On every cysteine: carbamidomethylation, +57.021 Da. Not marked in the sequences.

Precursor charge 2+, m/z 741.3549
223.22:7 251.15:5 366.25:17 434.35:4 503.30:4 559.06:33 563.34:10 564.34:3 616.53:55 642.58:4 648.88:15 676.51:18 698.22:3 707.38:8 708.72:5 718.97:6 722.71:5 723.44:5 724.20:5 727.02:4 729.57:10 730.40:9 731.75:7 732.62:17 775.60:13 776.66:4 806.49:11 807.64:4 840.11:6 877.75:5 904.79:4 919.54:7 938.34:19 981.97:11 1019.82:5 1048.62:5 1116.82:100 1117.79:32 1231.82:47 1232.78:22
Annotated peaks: {"y4": 434.35, "y5 +E": 563.34, "y6 +I": 676.51, "y7 +V": 775.60, "y10 +PDE": 1116.82, "y10 2+": 559.06, "y11 +D": 1231.82, "y11 2+": 616.53, "y12 2+ +Y": 698.22, "b2 +SY": 251.15, "b3 +D": 366.25, "b6 +PDE": 707.38, "b7 +V": 806.49, "b8 +I": 919.54, "b9 +E": 1048.62, "a2": 223.22, "precursor-H2O 2+": 732.62, "y5 iso1": 564.34, "y7 iso1": 776.66, "b7 iso1": 807.64, "y10 iso1": 1117.79, "y11 iso1": 1232.78}
Candidate peptides:
#1 SYDPDEVIETSVK	0.99
Mass error: +1.3 ppm; Matched intensity: 77%; Bond coverage: 7 of 12; Peptide ends: one end was not made by the enzyme

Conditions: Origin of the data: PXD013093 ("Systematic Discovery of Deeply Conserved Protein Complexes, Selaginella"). The sample was prepared from Selaginella moellendorffii. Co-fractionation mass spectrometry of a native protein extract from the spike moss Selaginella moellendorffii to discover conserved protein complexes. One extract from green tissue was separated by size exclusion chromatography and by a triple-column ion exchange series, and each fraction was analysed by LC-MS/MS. Sample conditions: run type: fraction series; material: green tissue; extract: native protein extract, size exclusion chromatography; fraction: SEC fraction 30. The digest was prepared with trypsin. The data come from Orbitrap Fusion Lumos. Fragments were measured at unit resolution, so match them within 0.5 m/z.